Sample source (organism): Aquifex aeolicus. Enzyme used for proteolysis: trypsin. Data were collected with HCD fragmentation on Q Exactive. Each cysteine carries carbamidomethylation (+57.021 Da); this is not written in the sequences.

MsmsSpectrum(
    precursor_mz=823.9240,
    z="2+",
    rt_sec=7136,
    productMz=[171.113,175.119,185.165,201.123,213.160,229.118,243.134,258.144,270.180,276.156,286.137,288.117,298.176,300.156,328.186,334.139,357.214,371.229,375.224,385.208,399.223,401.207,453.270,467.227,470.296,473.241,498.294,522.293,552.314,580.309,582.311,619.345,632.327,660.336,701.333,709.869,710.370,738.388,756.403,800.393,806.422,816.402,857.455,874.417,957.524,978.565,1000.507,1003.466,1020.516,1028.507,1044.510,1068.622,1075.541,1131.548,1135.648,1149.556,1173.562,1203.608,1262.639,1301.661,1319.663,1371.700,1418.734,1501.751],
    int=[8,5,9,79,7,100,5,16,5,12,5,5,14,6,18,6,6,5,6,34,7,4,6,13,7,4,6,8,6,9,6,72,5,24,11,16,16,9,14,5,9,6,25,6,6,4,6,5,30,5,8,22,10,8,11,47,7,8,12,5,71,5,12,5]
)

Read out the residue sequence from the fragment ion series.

The precursor ion (m/z 823.9240, charge 2+) has a neutral mass of 1645.833 Da.

Here is the y series, read from the C-terminus and starting from water plus a proton (19.018):
y2 276.156: +257.138 = maybe E + K, or R + T; order not shown
y3 375.224: +99.068 = V
y4 522.293: +147.069 = F
y5 619.345: +97.052 = P
y6 756.403: +137.058 = H
y7 857.455: +101.052 = T
y8 1020.516: +163.061 = Y
y9 1149.556: +129.040 = E
y10 1262.639: +113.083 = L/I
y11 1319.663: +57.024 = G
y12 1418.734: +99.071 = V
From the last y ion to the intact peptide (MH+): 228.11 = maybe D + L/I, or E + V, or M + P; order not shown

Starting from a proton (1.007), the b series reads from the N-terminus:
b2 229.118: +228.111 = maybe D + L/I, or E + V, or M + P; order not shown
b3 328.186: +99.068 = V
b4 385.208: +57.022 = G
b5 498.294: +113.086 = L/I
b ion 1028.507: +530.213 = an unread stretch
b ion 1371.700: +343.193 = an unread stretch
How far from the last b ion to MH+ minus water? 257.13 = maybe A + W, or E + K, or R + T; order not shown

Combined: [228.111]VGLEYTHPFV[257.138]. These steps give only the mass of each gap. Each L may be isoleucine.

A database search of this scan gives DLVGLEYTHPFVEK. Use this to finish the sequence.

228.111 Da is DL, whose residues add up to 228.111.
257.138 Da is EK, whose residues add up to 257.138.
Its calculated mass is 1645.835 Da, and the precursor gives 1645.833.

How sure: secure
Matched peaks:
m/z 171.11: internal-GL
m/z 185.17: internal-LV-CO
m/z 201.12: a2
m/z 213.16: internal-LV
m/z 229.12: b2
m/z 243.13: internal-LE
m/z 258.14: y2-H2O
m/z 270.18: internal-LVG
m/z 276.16: y2
m/z 300.16: internal-GLE
m/z 328.19: b3
m/z 357.21: y3-H2O
m/z 375.22: y3
m/z 385.21: b4
m/z 399.22: internal-VGLE
m/z 470.30: a5
m/z 473.24: internal-PFVE
m/z 498.29: b5
m/z 522.29: y4
m/z 619.35: y5
m/z 660.34: y11++
m/z 709.87: y12++
m/z 710.37: y12++ M+1
m/z 738.39: y6-H2O
m/z 756.40: y6
m/z 857.46: y7
m/z 1000.51: a9
m/z 1020.52: y8
m/z 1028.51: b9
m/z 1131.55: y9-H2O
m/z 1149.56: y9
m/z 1262.64: y10
m/z 1301.66: y11-H2O
m/z 1319.66: y11
m/z 1371.70: b12
m/z 1418.73: y12